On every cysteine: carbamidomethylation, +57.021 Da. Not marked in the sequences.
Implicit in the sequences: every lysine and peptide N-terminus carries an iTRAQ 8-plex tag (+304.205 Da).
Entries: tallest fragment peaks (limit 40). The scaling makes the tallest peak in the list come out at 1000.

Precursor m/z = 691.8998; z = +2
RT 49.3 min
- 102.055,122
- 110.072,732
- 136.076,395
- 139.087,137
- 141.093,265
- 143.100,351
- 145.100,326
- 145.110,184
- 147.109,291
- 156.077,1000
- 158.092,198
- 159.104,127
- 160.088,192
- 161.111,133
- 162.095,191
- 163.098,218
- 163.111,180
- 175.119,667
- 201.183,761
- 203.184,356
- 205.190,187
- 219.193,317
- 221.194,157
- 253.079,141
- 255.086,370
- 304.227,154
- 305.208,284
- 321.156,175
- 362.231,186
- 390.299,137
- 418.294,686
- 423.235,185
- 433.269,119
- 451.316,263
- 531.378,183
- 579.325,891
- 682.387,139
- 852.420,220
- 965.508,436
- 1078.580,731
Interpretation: LLASDAGLYR - 90%
PTMs: only the fixed ones
Formula: C55[13C]7H103N16[15N]O18
Calculated mass: 1381.7872 Da
Share of listed intensity explained: 31%
Bonds covered: 4 of 9
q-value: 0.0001
Protein: Versican core protein (VCAN, P13611)
Organism: Homo sapiens
Observed mass: 1381.785 Da
Fragment ions: y1 = 175.119; y5 = 579.325; y8 = 852.420; y9 = 965.508; b1 = 418.294; b2 = 531.378; y1-NH3 = 158.092; y2-NH3 = 321.156; a1 = 390.299; Y immonium = 136.076

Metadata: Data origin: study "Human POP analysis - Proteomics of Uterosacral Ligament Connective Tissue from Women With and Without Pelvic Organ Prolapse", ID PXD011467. Source organism: Homo sapiens. Sample details: material: uterosacral ligament connective tissue. Proteins were digested with trypsin. The instrument in this experiment was Q Exactive.